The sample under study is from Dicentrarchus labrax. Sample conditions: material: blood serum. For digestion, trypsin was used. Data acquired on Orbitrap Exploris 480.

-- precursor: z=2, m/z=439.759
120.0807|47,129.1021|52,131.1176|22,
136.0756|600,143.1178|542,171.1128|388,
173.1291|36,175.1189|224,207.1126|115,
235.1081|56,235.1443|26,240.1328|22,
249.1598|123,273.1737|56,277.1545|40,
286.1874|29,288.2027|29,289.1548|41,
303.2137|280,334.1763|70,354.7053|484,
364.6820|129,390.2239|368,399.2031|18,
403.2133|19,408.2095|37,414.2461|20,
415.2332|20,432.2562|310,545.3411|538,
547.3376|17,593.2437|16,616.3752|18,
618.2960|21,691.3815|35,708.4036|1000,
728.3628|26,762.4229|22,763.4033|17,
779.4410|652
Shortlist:
  VAYLEKR - 0.99
Formula: C40H67N11O11; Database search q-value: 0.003; Source protein: Complement component c3-1 (C3, F8R8R0); Protein positions: 1163-1169; Taxon: Dicentrarchus labrax; Cleavage: one end was not made by the enzyme; Residues the ladder does not order: none
Peak annotations:
y(1) +R: 175.1189
y(2) +K: 303.2137
y(3) +E: 432.2562
y(4) +L: 545.3411
y(4) 2+: 273.1737
y(5) +Y: 708.4036
y(5) 2+: 354.7053
y(6) +A: 779.4410
y(6) 2+: 390.2239
b(2) +VA: 171.1128
b(3) +Y: 334.1763
y(2)-NH3: 286.1874
y(3)-H2O: 414.2461
y(3)-NH3: 415.2332
y(5)-NH3: 691.3815
a(2): 143.1178
int AY-CO: 207.1126
int AY: 235.1081
int YL-CO: 249.1598
int YL: 277.1545
imm. Y: 136.0756